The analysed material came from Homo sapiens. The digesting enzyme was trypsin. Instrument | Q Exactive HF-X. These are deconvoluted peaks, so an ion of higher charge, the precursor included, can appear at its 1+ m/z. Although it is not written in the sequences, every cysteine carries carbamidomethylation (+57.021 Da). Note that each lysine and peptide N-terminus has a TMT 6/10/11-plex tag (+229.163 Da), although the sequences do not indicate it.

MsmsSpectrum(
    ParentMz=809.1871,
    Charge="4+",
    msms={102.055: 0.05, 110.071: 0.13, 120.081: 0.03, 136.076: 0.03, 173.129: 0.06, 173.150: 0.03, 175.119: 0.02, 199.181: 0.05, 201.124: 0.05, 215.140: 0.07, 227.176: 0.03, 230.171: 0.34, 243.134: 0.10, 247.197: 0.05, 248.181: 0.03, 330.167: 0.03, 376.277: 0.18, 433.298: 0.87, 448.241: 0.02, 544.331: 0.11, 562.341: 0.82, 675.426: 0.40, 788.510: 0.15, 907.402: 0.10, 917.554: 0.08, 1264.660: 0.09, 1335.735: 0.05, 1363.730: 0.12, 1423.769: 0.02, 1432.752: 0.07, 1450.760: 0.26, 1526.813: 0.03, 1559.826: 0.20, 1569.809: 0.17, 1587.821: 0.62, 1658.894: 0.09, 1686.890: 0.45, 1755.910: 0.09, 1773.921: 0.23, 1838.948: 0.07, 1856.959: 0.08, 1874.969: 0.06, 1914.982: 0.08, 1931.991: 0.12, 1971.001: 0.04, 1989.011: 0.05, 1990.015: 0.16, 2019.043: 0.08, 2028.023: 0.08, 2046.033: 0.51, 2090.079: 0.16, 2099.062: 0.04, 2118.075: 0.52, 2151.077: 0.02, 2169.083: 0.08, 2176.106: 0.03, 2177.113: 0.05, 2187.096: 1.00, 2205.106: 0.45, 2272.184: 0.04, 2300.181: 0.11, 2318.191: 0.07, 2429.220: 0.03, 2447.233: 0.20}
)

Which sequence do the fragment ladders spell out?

Precursor (4+) at m/z 809.1871: neutral mass 3232.719 Da.

In the y series, reading runs from the C-terminus and begins at water plus a proton (19.018):
y1 376.277: +357.259 = K(+229.16)
y2 433.298: +57.021 = G
y3 562.341: +129.043 = E
y4 675.426: +113.085 = L/I
y5 788.510: +113.084 = L/I
y6 917.554: +129.044 = E
Beyond the last y ion, up to the whole peptide (MH+): 2316.17 = an open gap

b ladder, starting at 1.007 for a proton, read from the N-terminus:
b 448.241: +447.234 = a gap, perhaps A + M(+15.99), or M + S, after taking off the terminal +229.16
b 907.402: +459.161 = an open gap
b 1264.660: +357.258 = K(+229.16)
b 1363.730: +99.070 = V
b 1450.760: +87.030 = S
b 1587.821: +137.061 = H
b 1686.890: +99.069 = V
b 1773.921: +87.031 = S
b 1874.969: +101.048 = T
b 1931.991: +57.022 = G
b 1989.011: +57.020 = G
b 2046.033: +57.022 = G

Across the two ladders, b 2046.033 to the complement of y 917.554: 271.15 = a gap, perhaps D + R

Reading, N- to C-terminus: [447.234 Da][459.161 Da]KVSHVSTGGG[271.15 Da]ELLEGK (unresolved stretches are given as masses). L = Leu or Ile.

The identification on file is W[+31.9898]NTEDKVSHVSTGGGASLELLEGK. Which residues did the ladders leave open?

447.234 = [+229.1629]-W[+31.9898] (calculated 447.232)
459.161 = NTED (calculated 459.160)
271.15 = ASL (calculated 271.153)
Peptide mass: 3232.718 Da (calculated).

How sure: fairly high
Ions assigned:
102.055: immonium E
110.071: immonium H
173.129: int(SL-CO)
199.181: int(LL-CO)
201.124: int(SL)
215.140: int(LE-CO)
227.176: int(LL)
230.171: cleaved tag
243.134: int(LE)
330.167: int(SLE)
376.277: y1
433.298: y2
448.241: b1
544.331: y3-H2O
562.341: y3
675.426: y4
788.510: y5
907.402: b5
917.554: y6
1264.660: b6
1335.735: a7
1363.730: b7
1432.752: b8-H2O
1450.760: b8
1559.826: a9
1569.809: b9-H2O
1587.821: b9
1658.894: a10
1686.890: b10
1755.910: b11-H2O
1773.921: b11
1856.959: b12-H2O
1874.969: b12
1931.991: b13
1971.001: b14-H2O
1989.011: b14
2028.023: b15-H2O
2046.033: b15
2099.062: b16-H2O
2187.096: b17-NH3
2300.181: b18-NH3
2429.220: b19-NH3